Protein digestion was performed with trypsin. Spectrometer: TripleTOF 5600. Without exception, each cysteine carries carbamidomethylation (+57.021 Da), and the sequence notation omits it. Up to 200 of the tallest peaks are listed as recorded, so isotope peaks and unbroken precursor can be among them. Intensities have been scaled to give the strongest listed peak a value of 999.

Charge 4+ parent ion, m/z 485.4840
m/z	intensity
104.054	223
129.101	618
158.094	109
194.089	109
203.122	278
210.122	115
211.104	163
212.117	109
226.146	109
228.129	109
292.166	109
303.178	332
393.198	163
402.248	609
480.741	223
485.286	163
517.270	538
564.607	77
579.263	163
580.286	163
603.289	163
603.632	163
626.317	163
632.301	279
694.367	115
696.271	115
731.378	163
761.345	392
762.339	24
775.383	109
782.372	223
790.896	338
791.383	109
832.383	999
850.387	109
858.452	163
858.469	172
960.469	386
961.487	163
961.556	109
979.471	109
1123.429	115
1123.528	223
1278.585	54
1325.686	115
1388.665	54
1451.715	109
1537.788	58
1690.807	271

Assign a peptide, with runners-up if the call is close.
MVQEAEKYKAEDDVQR (confidence 0.99)

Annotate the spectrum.
303.178 is y2+, 402.248 is y3+, 517.270 is y4+, 632.301 is y5+, 761.345 is y6+, 832.383 is y7+, 960.469 is y8+, 480.741 is y8++, 1123.528 is y9+, 626.317 is y10++, 1451.715 is y12+, 790.896 is y13++, 603.289 is y15+++, 979.471 is b8+, 158.094 is y1-NH3+, 782.372 is y13-NH3++, 1690.807 is y14-H2O+, 203.122 is a2+, 292.166 is int(KY), 104.054 is imm(M)

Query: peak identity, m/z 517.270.
Peak m/z 517.270 -> y4+: the last 4 residues (DVQR), charge 1+.